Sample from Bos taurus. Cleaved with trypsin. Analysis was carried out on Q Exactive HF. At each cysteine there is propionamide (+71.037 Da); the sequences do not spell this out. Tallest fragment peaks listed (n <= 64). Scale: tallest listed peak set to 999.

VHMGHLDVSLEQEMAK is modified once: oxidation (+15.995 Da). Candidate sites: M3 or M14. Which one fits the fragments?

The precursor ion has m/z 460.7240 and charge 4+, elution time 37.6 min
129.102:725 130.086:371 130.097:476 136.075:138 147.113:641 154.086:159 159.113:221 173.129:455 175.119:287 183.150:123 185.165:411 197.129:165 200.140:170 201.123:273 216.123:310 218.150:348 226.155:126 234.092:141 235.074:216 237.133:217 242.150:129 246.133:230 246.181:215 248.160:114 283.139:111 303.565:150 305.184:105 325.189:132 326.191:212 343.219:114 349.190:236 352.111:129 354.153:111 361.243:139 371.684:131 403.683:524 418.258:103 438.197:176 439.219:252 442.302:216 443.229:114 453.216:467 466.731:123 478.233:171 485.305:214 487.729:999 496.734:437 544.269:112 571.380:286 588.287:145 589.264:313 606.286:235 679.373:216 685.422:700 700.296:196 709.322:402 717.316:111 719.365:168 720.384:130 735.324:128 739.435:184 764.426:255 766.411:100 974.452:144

The position is M3, as in VHM(ox)GHLDVSLEQEMAK. Modification at M3 explains b7++ at 403.683, b8++ at 453.216 and b9++ at 496.734; modification at M14 does not.

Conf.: confident
Annotated peaks: 129.102 is y1-H2O, 130.086 is y1-NH3, 147.113 is y1, 200.140 is y2-H2O, 201.123 is y2-NH3, 218.150 is y2, 237.133 is b2, 349.190 is y3, 403.683 is b7++, 453.216 is b8++, 478.233 is y4, 487.729 is b9-H2O++, 496.734 is b9++, 544.269 is b10-H2O++, 589.264 is y5-NH3, 606.286 is y5, 717.316 is y6-H2O, 974.452 is b9-H2O